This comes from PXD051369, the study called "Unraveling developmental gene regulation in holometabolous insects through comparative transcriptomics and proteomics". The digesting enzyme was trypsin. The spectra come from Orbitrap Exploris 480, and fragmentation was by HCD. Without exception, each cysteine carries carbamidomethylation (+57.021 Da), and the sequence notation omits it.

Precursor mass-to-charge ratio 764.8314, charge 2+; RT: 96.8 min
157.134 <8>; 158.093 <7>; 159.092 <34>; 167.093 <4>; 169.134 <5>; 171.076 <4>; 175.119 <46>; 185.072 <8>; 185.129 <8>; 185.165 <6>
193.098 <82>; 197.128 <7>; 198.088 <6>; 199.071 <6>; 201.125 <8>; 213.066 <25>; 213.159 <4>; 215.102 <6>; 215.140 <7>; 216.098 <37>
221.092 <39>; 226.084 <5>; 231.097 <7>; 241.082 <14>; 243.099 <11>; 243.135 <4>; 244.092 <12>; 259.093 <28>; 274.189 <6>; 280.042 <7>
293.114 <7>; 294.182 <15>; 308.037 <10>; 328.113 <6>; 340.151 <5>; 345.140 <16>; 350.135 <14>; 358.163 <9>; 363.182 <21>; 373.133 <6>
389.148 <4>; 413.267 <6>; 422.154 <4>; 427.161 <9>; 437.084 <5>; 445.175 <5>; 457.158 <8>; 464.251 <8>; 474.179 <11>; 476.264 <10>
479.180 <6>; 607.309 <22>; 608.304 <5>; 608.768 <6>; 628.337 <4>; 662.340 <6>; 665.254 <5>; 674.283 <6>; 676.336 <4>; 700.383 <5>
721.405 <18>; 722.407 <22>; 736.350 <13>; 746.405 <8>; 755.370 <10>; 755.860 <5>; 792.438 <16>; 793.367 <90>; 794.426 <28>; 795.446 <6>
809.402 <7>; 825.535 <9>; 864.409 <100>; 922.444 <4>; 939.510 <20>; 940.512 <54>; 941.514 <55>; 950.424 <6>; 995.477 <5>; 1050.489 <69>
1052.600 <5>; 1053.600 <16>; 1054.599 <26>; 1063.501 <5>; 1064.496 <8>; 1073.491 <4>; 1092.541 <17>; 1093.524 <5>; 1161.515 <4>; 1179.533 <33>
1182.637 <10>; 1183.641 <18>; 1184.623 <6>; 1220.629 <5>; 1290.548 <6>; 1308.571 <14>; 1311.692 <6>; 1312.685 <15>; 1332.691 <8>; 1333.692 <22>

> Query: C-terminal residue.
That is arginine (R).

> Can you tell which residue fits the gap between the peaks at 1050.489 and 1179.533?
Gap 129.044: glutamate (E), residue mass 129.043.

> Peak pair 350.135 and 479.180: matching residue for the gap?
They sit 129.045 apart, and that matches glutamate (E) (residue mass 129.043).

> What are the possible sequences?
GYEEWAGEMIGMR
Certainty: 99%
Other candidates: n/a

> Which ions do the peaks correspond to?
158.093: y1-NH3; 159.092: imm. W; 175.119: y1; 193.098: a2; 221.092: b2; 231.097: EE-CO internal; 241.082: EE-H2O internal; 259.093: EE internal; 293.114: YE internal; 350.135: b3; 363.182: y3; 389.148: AGEM internal; 422.154: YEE internal; 427.161: EEW-H2O internal; 445.175: EEW internal; 476.264: y4; 479.180: b4; 607.309: y5; 665.254: b5; 736.350: y6; 793.367: y7; 864.409: y8; 1050.489: y9; 1161.515: y10-H2O; 1179.533: y10; 1308.571: y11

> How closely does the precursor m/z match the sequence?
The theoretical value, m/z 764.8316, yields a relative error of -0.3 ppm.